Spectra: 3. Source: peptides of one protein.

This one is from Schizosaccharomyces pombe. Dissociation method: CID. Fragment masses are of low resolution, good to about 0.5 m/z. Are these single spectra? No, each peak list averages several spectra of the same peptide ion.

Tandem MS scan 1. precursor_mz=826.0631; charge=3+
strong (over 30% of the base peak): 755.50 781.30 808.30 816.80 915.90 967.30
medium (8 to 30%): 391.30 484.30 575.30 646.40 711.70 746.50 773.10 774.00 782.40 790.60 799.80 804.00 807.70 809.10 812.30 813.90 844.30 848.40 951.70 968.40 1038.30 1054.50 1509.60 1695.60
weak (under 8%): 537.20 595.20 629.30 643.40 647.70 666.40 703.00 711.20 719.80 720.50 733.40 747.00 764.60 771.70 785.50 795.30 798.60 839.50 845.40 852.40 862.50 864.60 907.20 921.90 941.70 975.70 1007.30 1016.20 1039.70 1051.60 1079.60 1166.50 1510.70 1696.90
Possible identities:
1. QLGFEAPTPIQQQAWPM(ox)AM(ox)SGR: 99%
Fragment ions: 391.30 y7 2+, 484.30 y8 2+, 537.20 y5, 575.30 b5, 629.30 b6-NH3, 646.40 b6, 647.70 y11 2+, 711.70 y12 2+, 719.80 b13 2+, 746.50 b14-H2O 2+, 755.50 b14 2+, 781.30 y7, 782.40 y7 iso1, 807.70 y14-H2O 2+, 816.80 y14 2+, 839.50 b15-H2O 2+, 844.30 b8, 845.40 b8 iso1, 848.40 b15 2+, 915.90 y16 2+, 951.70 y17 2+, 967.30 y8, 968.40 y8 iso1, 1016.20 y18 2+, 1038.30 y9, 1054.50 b10, 1079.60 b19 2+, 1166.50 y10, 1509.60 b14, 1510.70 b14 iso1, 1695.60 b15

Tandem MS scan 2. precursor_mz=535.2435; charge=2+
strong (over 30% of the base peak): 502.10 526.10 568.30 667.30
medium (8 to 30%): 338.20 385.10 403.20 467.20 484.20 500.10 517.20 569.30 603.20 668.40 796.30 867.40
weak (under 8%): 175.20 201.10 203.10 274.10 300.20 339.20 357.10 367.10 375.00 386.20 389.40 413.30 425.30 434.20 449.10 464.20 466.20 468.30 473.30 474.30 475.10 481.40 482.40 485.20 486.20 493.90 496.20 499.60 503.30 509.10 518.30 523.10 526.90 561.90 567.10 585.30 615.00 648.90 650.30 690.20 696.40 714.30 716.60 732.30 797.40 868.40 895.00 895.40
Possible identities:
1. SDAEVTEYR: 99%
Fragment ions: 203.10 b2, 274.10 b3, 338.20 y2, 385.10 b4-H2O, 386.20 b4-H2O iso1, 403.20 b4, 434.20 y7 2+, 467.20 y3, 468.30 y3 iso1, 484.20 b5-H2O, 485.20 b5-H2O iso1, 502.10 b5, 503.30 b5 iso1, 526.10 p-H2O 2+, 568.30 y4, 569.30 y4 iso1, 585.30 b6-H2O, 603.20 b6, 650.30 y5-NH3, 667.30 y5, 668.40 y5 iso1, 714.30 b7-H2O, 732.30 b7, 796.30 y6, 797.40 y6 iso1, 867.40 y7, 868.40 y7 iso1, 895.40 b8

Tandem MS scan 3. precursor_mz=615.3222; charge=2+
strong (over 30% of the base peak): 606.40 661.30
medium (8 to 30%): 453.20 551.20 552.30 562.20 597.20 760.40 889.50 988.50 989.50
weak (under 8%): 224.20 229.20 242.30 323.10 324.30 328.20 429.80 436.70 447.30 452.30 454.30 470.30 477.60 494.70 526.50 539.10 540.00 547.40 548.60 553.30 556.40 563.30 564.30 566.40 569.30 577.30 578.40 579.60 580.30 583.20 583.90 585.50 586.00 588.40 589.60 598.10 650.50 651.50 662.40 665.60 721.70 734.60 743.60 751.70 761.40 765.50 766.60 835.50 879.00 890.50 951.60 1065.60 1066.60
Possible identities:
1. QIVEVVDNADK: 99%
Fragment ions: 224.20 b2-H2O, 242.30 b2, 324.30 b3-NH3, 447.30 y4, 452.30 b4-H2O, 453.20 b4-NH3, 454.30 b4-NH3 iso1, 470.30 b4, 551.20 y10 2+ or b5-H2O, 552.30 b5-NH3, 553.30 b5-NH3 iso1, 562.20 y5, 563.30 y5 iso1, 569.30 b5, 606.40 p-H2O 2+, 661.30 y6, 662.40 y6 iso1, 760.40 y7, 761.40 y7 iso1, 765.50 b7-H2O, 766.60 b7-H2O iso1, 889.50 y8, 890.50 y8 iso1, 988.50 y9, 989.50 y9 iso1, 1065.60 b10-H2O, 1066.60 b10-NH3

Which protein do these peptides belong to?
ATP-dependent RNA helicase dbp2 (dbp2, P24782).

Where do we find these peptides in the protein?
SDAEVTEYR (97-105), QLGFEAPTPIQQQAWPMAMSGR (139-160), QIVEVVDNADK (343-353).

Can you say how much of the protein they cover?
Coverage 8% (42/550 residues).